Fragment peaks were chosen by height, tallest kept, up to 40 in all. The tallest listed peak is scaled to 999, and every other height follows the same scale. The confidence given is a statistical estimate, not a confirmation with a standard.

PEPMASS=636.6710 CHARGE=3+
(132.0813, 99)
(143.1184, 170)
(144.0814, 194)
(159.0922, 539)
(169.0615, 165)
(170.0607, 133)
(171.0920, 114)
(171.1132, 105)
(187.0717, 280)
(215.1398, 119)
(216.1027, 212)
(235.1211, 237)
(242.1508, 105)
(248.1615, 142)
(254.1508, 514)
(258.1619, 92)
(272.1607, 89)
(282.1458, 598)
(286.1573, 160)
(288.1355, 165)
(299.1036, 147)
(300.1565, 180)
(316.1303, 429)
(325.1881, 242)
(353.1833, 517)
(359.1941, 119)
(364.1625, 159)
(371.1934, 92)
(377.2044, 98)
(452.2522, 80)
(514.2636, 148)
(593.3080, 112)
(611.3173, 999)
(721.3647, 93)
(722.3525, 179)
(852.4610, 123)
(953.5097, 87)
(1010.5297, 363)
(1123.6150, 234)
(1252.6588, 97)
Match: EGIAVWELGTLQPHETK (0.99)
Mods: none | Elemental formula: C86H134N22O27 | Share of listed intensity explained: 81% | Backbone bonds with an ion: 12 of 16 | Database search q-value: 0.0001 | Neutral mass: 1906.991 Da
Peak annotations: 143.12 GI-CO internal | 159.09 imm(W) | 169.06 b2-H2O | 171.11 GI internal | 187.07 b2 | 215.14 TL internal | 235.12 PH internal | 242.15 LQ internal | 248.16 y2 | 258.16 VW-CO internal | 272.16 a3 | 282.15 b3-H2O | 286.16 VW internal | 288.14 WE-CO internal | 300.16 b3 | 316.13 WE internal | 353.18 b4-H2O | 359.19 y3-H2O | 364.16 PHE internal | 371.19 b4 | 377.20 y3 | 452.25 b5-H2O | 514.26 y4 | 593.31 y5-H2O | 611.32 y5 | 721.36 y6-H2O | 722.35 y6-NH3 | 852.46 y7 | 953.51 y8 | 1010.53 y9 | 1123.62 y10 | 1252.66 y11

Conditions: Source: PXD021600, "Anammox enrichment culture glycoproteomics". The study's record names Candidatus Kuenenia stuttgartensis and Candidatus Brocadia sapporoensis. Sample details: material: enrichment culture biomass. The enzyme used for digestion was trypsin. Measured on Q Exactive (HCD).